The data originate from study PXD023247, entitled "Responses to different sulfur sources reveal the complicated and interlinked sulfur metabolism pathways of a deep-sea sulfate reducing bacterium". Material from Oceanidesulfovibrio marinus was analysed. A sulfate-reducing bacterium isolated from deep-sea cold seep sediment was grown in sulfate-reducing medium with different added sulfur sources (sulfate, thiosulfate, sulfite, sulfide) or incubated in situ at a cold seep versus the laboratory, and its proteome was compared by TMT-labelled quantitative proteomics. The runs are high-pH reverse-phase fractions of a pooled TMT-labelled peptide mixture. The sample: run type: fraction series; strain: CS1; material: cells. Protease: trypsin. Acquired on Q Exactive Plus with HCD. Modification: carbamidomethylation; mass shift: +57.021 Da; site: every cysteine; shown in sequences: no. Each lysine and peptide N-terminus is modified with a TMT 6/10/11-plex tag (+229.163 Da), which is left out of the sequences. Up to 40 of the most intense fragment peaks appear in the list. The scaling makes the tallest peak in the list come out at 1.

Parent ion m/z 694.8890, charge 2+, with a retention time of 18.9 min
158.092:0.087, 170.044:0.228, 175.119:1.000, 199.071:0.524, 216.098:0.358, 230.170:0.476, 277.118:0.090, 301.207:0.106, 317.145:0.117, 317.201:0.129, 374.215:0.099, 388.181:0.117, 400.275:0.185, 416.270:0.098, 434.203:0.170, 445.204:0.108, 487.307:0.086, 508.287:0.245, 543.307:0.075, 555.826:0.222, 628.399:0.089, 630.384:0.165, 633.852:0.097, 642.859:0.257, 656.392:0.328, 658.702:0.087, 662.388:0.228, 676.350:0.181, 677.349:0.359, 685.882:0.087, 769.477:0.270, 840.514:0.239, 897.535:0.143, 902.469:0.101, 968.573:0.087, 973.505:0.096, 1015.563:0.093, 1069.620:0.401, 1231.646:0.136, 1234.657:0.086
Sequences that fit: {"SVAGTIGAEQAR": 0.90}
Mods: only the fixed ones
Molecular formula: C55[13C]4H102N17[15N]O20
Cleavages seen: 5 of 11
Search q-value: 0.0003
Neutral mass: 1387.763 Da
Residues the ladder does not order: G4-E9, Q10-A11
Peak annotations: 175.119 (y1), 374.215 (y3), 902.469 (y9), 973.505 (y10), 317.201 (b1), 416.270 (b2), 487.307 (b3), 1015.563 (b9), 158.092 (y1-NH3), 685.882 (prec-H2O²⁺), 230.170 (tag ion)